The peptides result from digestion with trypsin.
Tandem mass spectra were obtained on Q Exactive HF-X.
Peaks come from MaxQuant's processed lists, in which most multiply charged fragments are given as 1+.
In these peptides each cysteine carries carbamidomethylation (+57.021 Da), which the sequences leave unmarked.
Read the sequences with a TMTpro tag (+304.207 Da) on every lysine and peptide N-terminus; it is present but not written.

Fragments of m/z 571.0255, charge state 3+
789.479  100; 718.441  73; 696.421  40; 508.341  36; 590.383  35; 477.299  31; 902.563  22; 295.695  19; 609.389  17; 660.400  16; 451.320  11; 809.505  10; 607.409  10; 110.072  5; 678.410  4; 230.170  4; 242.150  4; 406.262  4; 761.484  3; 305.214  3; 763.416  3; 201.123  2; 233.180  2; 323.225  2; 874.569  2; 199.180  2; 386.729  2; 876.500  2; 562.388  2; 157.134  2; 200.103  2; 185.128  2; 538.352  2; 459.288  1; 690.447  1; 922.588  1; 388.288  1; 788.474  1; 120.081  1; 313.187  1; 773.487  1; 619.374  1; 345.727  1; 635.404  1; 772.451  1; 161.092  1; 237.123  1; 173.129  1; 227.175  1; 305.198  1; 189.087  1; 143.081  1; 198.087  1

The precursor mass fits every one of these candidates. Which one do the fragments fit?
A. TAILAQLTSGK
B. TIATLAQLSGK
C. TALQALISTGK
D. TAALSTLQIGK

Answer: C

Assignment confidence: 0.99
Peak annotations:
157.134  internal AL-CO
161.092  internal ST-CO
173.129  internal IS-CO
185.128  internal AL
189.087  internal ST
199.180  internal LI-CO
200.103  internal QA
201.123  internal IS
227.175  internal LI
242.150  internal LQ
305.198  y3 2+
305.214  tag ion
313.187  internal ALQ
406.262  b1
451.320  y1
459.288  b2-H2O
477.299  b2
508.341  y2
562.388  a3
590.383  b3
609.389  y3
678.410  y4-H2O
690.447  a4
696.421  y4
718.441  b4
761.484  a5
772.451  b5-NH3
789.479  b5
809.505  y5
874.569  a6
902.563  b6
922.588  y6